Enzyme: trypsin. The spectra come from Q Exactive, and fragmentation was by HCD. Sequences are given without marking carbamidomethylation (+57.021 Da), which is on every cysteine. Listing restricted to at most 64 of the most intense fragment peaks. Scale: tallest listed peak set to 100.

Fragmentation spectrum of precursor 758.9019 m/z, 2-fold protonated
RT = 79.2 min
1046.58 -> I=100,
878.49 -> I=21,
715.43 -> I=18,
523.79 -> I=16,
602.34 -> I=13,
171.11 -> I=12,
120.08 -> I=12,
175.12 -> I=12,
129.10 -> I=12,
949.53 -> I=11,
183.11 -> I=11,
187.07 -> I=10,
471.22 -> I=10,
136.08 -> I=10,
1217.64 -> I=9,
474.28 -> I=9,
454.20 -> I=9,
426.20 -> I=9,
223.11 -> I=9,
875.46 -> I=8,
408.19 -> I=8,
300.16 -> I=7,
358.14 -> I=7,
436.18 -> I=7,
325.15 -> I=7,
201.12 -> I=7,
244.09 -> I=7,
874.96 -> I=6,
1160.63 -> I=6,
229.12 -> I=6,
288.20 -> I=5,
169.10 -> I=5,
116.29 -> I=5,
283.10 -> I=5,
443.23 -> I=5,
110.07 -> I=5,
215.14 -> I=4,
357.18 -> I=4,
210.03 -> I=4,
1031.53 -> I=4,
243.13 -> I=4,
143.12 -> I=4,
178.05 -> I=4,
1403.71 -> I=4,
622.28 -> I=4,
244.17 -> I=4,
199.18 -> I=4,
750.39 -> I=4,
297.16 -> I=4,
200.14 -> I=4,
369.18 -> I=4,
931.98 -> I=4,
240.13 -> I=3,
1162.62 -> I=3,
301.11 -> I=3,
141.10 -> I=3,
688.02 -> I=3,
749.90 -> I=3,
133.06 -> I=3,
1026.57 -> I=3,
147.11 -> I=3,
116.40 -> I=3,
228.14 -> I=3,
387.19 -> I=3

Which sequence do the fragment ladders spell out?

The precursor has m/z 758.9019 and charge 2+, which gives a neutral mass of 1515.789 Da.

For the y series, read from the C-terminus and start from water plus a proton (19.018):
y1 175.12: +156.10 = R
y2 288.20: +113.08 = L/I
y3 474.28: +186.08 = W
y4 602.34: +128.06 = Q
y5 715.43: +113.09 = L/I
y6 878.49: +163.06 = Y
y7 949.53: +71.04 = A
y8 1046.58: +97.05 = P
y9 1160.63: +114.05 = N
y10 1217.64: +57.01 = G
y 1403.71: +186.07 = a gap (could be W, or A + D, or E + G, in either order)
How far from the last y ion to MH+? 113.09 = L/I

Take a proton (1.007) as the start and read the b series from the N-terminus:
b2 171.11: +170.10 = a gap (could be A + V, or G + L/I, in either order)
b3 300.16: +129.05 = E
b4 357.18: +57.02 = G
b5 471.22: +114.04 = N

Joining the ladders at b 171.11 and y 1403.71: 57.02 = G

Matched peptide: LGEGNPAYLQWIR. Calculated mass: 1515.783 Da. The masses do not tell L from I, so that choice is not read from the ladders.

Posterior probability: 99%
Fragment ions: 175.12 y1, 288.20 y2, 474.28 y3, 602.34 y4, 715.43 y5, 878.49 y6, 949.53 y7, 1046.58 y8, 523.79 y8++, 1160.63 y9, 1217.64 y10, 1403.71 y12, 171.11 b2, 300.16 b3, 357.18 b4, 471.22 b5, 454.20 b5-NH3, 622.28 b7-NH3, 143.12 a2, 443.23 a5, 749.90 precursor-H2O++, 750.39 precursor-NH3++, 141.10 int. PA-CO, 169.10 int. PA, 187.07 int. GE, 244.09 int. GEG, 283.10 int. EGN-H2O, 301.11 int. EGN, 358.14 int. GEGN, 136.08 immonium Y